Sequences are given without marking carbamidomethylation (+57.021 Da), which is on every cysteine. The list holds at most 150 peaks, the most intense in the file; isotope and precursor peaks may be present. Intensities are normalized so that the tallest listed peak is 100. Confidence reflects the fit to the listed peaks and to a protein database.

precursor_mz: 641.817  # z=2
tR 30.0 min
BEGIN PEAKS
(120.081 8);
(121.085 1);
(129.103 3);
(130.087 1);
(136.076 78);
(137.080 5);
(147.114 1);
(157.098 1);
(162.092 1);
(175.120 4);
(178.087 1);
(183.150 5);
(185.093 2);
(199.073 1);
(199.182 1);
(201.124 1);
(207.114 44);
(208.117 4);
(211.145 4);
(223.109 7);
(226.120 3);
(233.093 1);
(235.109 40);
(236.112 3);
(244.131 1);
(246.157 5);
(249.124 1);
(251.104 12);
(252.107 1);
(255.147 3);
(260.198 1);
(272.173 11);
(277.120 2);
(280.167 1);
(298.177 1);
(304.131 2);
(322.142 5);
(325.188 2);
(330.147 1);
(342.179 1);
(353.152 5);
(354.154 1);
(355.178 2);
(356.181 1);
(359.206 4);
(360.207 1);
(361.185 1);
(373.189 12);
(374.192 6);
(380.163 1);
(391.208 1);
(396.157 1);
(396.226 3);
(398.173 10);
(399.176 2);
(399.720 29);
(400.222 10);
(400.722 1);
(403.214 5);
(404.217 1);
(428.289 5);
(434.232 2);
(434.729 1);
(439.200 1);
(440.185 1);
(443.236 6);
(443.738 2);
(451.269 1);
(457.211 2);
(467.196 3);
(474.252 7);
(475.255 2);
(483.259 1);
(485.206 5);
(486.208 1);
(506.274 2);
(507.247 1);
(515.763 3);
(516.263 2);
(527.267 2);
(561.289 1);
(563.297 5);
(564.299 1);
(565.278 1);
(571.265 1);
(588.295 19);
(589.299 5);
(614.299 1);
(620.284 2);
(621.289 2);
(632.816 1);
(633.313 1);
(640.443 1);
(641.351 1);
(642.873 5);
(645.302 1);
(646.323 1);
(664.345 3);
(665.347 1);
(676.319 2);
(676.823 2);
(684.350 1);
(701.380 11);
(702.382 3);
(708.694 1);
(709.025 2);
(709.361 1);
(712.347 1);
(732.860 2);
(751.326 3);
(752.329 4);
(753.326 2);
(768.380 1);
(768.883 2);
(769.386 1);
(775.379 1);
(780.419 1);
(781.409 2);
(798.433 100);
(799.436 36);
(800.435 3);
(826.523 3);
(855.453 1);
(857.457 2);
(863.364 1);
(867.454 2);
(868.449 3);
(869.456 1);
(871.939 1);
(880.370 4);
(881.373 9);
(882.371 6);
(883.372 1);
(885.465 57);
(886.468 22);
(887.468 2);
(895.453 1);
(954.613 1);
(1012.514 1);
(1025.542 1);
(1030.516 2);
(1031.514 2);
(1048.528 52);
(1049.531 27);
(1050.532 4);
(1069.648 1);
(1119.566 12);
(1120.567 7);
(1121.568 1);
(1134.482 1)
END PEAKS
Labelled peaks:
- y7, 798.433
- immonium Y, 136.076
- y8, 885.465
- y9, 1048.528
- a2, 207.114
- b2, 235.109
- y7 M+1, 799.436
- y7²⁺, 399.720
- y9 M+1, 1049.531
- y8 M+1, 886.468
- y5, 588.295
- y10, 1119.566
- int YS, 251.104
- y6, 701.380
- y2, 272.173
- y7²⁺ M+1, 400.222
- b3, 398.173
- int YS-CO, 223.109
- y10 M+1, 1120.567
- y4, 474.252
- y8²⁺, 443.236
- int AYS, 322.142
- int PL-CO, 183.150
- b4, 485.206
- y5 M+1, 589.299
- y3, 403.214
- immonium Y M+1, 137.080
- int PL, 211.145
- y9 M+2, 1050.532
- y1, 175.120
- a2 M+1, 208.117
- b2 M+1, 236.112
- y6 M+1, 702.382
- y2-NH3, 255.147
- int PLNA, 396.226
- b4-H2O, 467.196
- y7 M+2, 800.435
- y9-H2O²⁺, 515.763
- y8 M+2, 887.468
- y8-H2O²⁺, 434.232
- int PLN, 325.188
- int SP, 185.093
- y8²⁺ M+1, 443.738
- int PLNAM, 527.267
- y9-H2O, 1030.516
- y9-H2O²⁺ M+1, 516.263
- y7-NH3, 781.409
- y8-H2O, 867.454
- y9-H2O M+1, 1031.514
- int AYS-H2O, 304.131
- b3 M+1, 399.176
- a4, 457.211
- y4 M+1, 475.255
- prec-H2O²⁺, 632.816
- int SP-CO, 157.098
- int YS M+1, 252.107
- y6-NH3, 684.350
- y7²⁺ M+2, 400.722
- int SPL-H2O, 280.167
- y7-NH3²⁺, 391.208
- y5-NH3, 571.265
- b3-H2O, 380.163
- prec-H2O²⁺ M+1, 633.313
- b4 M+1, 486.208
- int YS-H2O, 233.093
- int SPL, 298.177
- y10 M+2, 1121.568
- y3 M+1, 404.217
Top hit: YAYSPLNAMPR [near certain]
Modifications: none; Cleavages seen: 10 of 10; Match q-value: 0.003; Organism: Homo sapiens; Observed mass: 1281.619 Da; Residues the ladder does not order: none

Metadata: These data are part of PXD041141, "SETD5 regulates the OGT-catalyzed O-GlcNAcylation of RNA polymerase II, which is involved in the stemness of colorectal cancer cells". Organism: Homo sapiens. Sample conditions: strain: HEK293T; material: cells, anti-FLAG immunoprecipitate (SETD5 gel band); genotype: Flag-SETD5 and OGT overexpression; treatment: Thiamet-G (OGA inhibitor); extract: anti-FLAG immunoprecipitation, in-gel tryptic digest. Enzymatic digestion was performed using trypsin. Setup: Orbitrap Fusion Lumos, HCD.